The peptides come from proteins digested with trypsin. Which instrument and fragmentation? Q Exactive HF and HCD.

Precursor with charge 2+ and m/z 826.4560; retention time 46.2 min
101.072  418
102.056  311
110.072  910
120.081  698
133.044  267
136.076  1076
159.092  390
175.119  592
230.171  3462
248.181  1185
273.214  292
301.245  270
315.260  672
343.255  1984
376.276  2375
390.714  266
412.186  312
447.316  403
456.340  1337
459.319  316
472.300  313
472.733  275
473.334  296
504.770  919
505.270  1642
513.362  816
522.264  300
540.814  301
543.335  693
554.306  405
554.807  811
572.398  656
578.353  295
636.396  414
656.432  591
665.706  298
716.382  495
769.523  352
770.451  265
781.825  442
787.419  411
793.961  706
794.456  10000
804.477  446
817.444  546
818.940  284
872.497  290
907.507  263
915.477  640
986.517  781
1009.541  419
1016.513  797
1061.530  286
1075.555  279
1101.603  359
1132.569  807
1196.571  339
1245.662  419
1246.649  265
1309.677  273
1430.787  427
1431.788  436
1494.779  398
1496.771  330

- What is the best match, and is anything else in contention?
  {"(+229.16)-LLGPC(+57.02)MDIM(+15.99)K(+229.16)": "99%"}

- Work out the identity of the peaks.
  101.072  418 [unassigned]
102.056  311 [unassigned]
110.072  910 [unassigned]
120.081  698 [unassigned]
133.044  267 [immonium C(cam)]
136.076  1076 [unassigned]
159.092  390 [unassigned]
175.119  592 [unassigned]
230.171  3462 [intact tag]
248.181  1185 [unassigned]
273.214  292 [unassigned]
301.245  270 [unassigned]
315.260  672 [a1]
343.255  1984 [b1]
376.276  2375 [y1]
390.714  266 [unassigned]
412.186  312 [unassigned]
447.316  403 [unassigned]
456.340  1337 [b2]
459.319  316 [unassigned]
472.300  313 [unassigned]
472.733  275 [unassigned]
473.334  296 [unassigned]
504.770  919 [unassigned]
505.270  1642 [unassigned]
513.362  816 [b3]
522.264  300 [unassigned]
540.814  301 [unassigned]
543.335  693 [unassigned]
554.306  405 [unassigned]
554.807  811 [unassigned]
572.398  656 [y3-CH4SO]
578.353  295 [unassigned]
636.396  414 [y3]
656.432  591 [unassigned]
665.706  298 [unassigned]
716.382  495 [unassigned]
769.523  352 [unassigned]
770.451  265 [b5]
781.825  442 [unassigned]
787.419  411 [unassigned]
793.961  706 [unassigned]
794.456  10000 [precursor-CH4SO++]
804.477  446 [unassigned]
817.444  546 [precursor-H2O++]
818.940  284 [unassigned]
872.497  290 [unassigned]
907.507  263 [unassigned]
915.477  640 [unassigned]
986.517  781 [unassigned]
1009.541  419 [unassigned]
1016.513  797 [b7]
1061.530  286 [unassigned]
1075.555  279 [y7-CH4SO]
1101.603  359 [unassigned]
1132.569  807 [y8-CH4SO]
1196.571  339 [y8]
1245.662  419 [y9-CH4SO]
1246.649  265 [unassigned]
1309.677  273 [unassigned]
1430.787  427 [unassigned]
1431.788  436 [unassigned]
1494.779  398 [unassigned]
1496.771  330 [unassigned]

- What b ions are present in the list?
  b1, b2, b3, b5 and b7.

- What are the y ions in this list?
  y1, y3 and y8.